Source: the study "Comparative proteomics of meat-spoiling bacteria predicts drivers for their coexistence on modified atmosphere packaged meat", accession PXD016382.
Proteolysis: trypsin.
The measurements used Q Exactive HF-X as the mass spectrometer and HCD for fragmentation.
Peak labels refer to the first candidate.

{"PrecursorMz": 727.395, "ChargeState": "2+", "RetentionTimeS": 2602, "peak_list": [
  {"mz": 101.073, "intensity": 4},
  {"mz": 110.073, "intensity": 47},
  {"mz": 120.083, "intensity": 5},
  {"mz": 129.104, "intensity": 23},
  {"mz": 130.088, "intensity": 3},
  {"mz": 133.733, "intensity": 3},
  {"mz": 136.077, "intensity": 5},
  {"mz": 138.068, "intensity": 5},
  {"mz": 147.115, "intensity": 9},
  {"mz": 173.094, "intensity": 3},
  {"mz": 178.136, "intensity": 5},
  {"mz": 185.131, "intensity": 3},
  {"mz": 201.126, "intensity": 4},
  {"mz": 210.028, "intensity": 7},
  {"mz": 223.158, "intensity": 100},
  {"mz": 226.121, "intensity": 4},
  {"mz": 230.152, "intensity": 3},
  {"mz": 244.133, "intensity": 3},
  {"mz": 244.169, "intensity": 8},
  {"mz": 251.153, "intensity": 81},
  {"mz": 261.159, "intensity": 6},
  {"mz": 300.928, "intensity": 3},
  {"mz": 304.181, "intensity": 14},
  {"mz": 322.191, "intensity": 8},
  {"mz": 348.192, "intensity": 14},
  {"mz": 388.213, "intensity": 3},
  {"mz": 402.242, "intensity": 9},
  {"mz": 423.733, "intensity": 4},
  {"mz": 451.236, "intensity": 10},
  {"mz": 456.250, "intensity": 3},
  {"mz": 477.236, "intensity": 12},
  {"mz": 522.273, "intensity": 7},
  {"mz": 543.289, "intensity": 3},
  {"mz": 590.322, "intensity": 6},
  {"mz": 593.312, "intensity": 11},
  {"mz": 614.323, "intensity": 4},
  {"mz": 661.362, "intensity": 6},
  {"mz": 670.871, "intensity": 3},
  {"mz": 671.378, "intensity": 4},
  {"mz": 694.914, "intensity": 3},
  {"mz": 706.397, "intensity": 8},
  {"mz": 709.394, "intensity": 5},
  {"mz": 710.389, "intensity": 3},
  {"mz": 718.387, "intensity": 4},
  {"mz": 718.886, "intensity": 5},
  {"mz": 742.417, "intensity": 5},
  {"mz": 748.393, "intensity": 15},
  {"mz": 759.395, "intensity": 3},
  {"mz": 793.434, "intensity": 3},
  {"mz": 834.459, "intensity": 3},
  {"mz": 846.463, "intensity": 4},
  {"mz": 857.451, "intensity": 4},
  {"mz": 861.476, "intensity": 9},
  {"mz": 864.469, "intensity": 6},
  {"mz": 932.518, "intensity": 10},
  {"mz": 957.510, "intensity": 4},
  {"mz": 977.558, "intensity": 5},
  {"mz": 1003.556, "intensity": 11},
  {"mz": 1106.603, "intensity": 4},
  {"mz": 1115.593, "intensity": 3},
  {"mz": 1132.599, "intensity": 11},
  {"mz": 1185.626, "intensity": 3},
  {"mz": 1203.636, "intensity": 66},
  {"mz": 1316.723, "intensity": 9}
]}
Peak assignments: 110.073: H immonium, 129.104: y1-H2O, 130.088: y1-NH3, 147.115: y1, 185.131: int IA, 201.126: int IS, 223.158: a2, 244.133: y2-NH3, 251.153: b2, 261.159: y2, 304.181: b3-H2O, 322.191: b3, 348.192: y3, 388.213: b8-H2O++, 423.733: b9-H2O++, 451.236: b4, 477.236: y4, 522.273: b5, 590.322: y5, 593.312: b6, 661.362: y6, 706.397: b7, 718.387: precursor-H2O++, 718.886: precursor-NH3++, 748.393: y7, 793.434: b8, 846.463: b9-H2O, 861.476: y8, 864.469: b9, 932.518: y9, 977.558: b10, 1003.556: y10, 1106.603: b11, 1132.599: y11, 1185.626: y12-H2O, 1203.636: y12, 1316.723: y13
Suggested sequence: HIAEAAISAIESNK (prob. 99%)
Modified residues: none
Share of listed intensity explained: 83%
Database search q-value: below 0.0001
Observed mass: 1452.775 Da
Order not fixed by the main ion series: none